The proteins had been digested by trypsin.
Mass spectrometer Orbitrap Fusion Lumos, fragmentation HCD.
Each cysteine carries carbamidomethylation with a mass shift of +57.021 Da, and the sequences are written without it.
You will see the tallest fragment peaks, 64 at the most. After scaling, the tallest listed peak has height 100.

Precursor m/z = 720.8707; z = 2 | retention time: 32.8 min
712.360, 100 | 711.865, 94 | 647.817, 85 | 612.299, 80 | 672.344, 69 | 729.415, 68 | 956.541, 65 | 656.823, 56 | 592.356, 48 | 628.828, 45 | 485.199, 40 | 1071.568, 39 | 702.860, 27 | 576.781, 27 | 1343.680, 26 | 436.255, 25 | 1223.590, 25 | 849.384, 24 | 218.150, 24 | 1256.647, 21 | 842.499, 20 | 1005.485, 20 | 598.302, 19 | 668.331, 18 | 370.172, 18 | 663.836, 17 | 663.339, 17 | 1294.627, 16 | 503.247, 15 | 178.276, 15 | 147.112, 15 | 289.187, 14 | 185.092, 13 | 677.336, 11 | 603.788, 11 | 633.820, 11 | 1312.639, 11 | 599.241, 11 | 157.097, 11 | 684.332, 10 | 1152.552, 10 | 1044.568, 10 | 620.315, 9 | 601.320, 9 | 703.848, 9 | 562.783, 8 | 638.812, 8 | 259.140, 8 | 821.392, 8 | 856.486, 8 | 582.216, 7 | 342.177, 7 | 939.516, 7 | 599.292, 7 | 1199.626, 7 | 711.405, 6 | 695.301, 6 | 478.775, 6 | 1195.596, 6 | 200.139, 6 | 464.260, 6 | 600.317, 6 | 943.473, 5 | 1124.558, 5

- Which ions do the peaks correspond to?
  y1 147.112
y2 218.150
y3 289.187
y4 436.255
y5 592.356
y6 729.415
y7 842.499
y8 956.541
y8++ 478.775
y9 1071.568
y10 1199.626
y10++ 600.317
y11 1256.647
y11++ 628.828
y12 1343.680
y12++ 672.344
b2 185.092
b4 370.172
b5 485.199
b6 599.241
b8 849.384
b9 1005.485
b9++ 503.247
b10 1152.552
b10++ 576.781
b11 1223.590
b11++ 612.299
b12 1294.627
b12++ 647.817
y2-H2O 200.139
y8-NH3 939.516
y11-NH3++ 620.315
y12-H2O++ 663.339
y12-NH3++ 663.836
b6-NH3 582.216
b7-NH3 695.301
b11-NH3++ 603.788
b12-H2O++ 638.812
a2 157.097
a4 342.177
a8 821.392
a10 1124.558
a11 1195.596
precursor-H2O++ 711.865
precursor-NH3++ 712.360

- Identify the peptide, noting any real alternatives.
  PSGQDNIHRFAAK
Estimated confidence: confident

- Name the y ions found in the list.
  y1, y2, y3, y4, y5, y6, y7, y8, y9, y10, y11 and y12.

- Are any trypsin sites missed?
  Count: 1. Location: after R9.